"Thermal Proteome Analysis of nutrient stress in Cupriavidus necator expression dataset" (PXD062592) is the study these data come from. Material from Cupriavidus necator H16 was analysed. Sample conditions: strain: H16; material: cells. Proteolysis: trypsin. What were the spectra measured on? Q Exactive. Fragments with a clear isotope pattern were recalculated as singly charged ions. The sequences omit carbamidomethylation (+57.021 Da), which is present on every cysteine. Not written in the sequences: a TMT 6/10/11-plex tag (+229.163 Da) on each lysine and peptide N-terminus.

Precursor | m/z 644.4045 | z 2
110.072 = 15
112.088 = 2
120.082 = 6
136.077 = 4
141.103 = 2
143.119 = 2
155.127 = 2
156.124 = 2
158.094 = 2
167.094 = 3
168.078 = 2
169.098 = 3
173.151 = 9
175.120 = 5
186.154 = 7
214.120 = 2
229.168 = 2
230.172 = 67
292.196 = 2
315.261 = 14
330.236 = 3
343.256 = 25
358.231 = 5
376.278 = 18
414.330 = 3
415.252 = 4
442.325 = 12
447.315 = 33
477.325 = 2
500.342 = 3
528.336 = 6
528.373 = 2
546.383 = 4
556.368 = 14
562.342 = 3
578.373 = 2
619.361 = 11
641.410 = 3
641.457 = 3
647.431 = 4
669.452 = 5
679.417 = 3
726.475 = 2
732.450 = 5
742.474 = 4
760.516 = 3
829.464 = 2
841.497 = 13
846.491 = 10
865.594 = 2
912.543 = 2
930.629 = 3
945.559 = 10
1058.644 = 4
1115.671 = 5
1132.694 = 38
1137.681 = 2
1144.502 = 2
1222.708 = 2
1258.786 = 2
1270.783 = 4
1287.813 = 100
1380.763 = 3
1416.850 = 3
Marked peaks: [(1287.813, "precursor"), (230.172, "whole tag"), (447.315, "y2"), (343.256, "b1"), (376.278, "y1"), (315.261, "a1"), (556.368, "b3"), (841.497, "b6"), (442.325, "b2"), (619.361, "y4"), (846.491, "y6"), (945.559, "y7"), (732.450, "y5"), (669.452, "b4"), (414.330, "a2"), (562.342, "y3"), (641.457, "a4"), (912.543, "b7"), (726.475, "b5"), (829.464, "y6-NH3"), (528.373, "a3")]
Ranking:
1) LVNIGDAK (secure)
Elemental formula: C52[13C]8H104N12[15N]2O16
Calculated monoisotopic mass: 1286.7964 Da
Precursor error: -1.5 ppm
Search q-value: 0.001
Source protein: Aminotransferase class I/II-fold pyridoxal phosphate-dependent enzyme (metY2, Q0JZ13)
Location: 365-372
Stretches of unproven order: none